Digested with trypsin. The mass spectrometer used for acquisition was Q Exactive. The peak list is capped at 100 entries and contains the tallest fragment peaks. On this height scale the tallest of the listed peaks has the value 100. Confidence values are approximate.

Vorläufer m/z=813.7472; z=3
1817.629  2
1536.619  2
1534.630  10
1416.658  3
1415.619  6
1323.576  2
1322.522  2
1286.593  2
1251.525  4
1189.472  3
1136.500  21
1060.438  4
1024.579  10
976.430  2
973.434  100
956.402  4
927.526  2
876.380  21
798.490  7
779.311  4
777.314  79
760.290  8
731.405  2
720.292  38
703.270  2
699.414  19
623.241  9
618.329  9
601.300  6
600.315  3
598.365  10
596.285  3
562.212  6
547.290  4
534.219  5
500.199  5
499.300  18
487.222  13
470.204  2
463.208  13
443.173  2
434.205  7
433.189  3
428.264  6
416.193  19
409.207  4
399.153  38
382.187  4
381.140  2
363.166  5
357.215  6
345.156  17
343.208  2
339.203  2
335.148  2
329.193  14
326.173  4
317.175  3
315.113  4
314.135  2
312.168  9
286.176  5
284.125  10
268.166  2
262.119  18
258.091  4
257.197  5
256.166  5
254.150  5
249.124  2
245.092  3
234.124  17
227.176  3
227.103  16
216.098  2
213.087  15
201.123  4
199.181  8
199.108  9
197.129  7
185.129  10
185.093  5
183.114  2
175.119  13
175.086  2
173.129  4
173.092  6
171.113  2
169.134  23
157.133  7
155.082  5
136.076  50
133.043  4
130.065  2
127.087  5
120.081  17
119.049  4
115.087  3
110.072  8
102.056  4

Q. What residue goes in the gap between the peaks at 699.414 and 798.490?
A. Gap of 99.076 observed, consistent with residue mass 99.068 for valine (V).

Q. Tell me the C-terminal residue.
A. R, arginine.

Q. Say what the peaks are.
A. 102.056: immonium E | 110.072: immonium H | 120.081: immonium F | 136.076: immonium Y | 175.119: y1 | 199.181: a2 | 227.176: b2 | 254.150: internal VPG | 268.166: internal AVP | 312.168: y3-NH3 | 326.173: internal PEV | 329.193: y3 | 382.187: internal PFH | 399.153: internal GDEP | 428.264: y4 | 499.300: y5 | 596.285: internal PFHVD | 598.365: y6 | 699.414: y7 | 798.490: y8 | 927.526: y9 | 1024.579: y10 | 1286.593: b11

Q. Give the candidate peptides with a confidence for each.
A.
1) ILPFHVDEYGDEPEVTVAVPGR [0.99]
Probably mixed in: NFTAIAIATPDADYPVGPC(cam)GAC(cam)R, charge 3, m/z 813.05; its peaks: 262.119: b2 | 335.148: y2 | 363.166: b3 | 434.205: b4 | 463.208: y4 | 547.290: b5 | 618.329: b6 | 623.241: y5 | 720.292: y6 | 731.405: b7 | 777.314: y7 | 876.380: y8 | 973.434: y9 | 1136.500: y10 | 1251.525: y11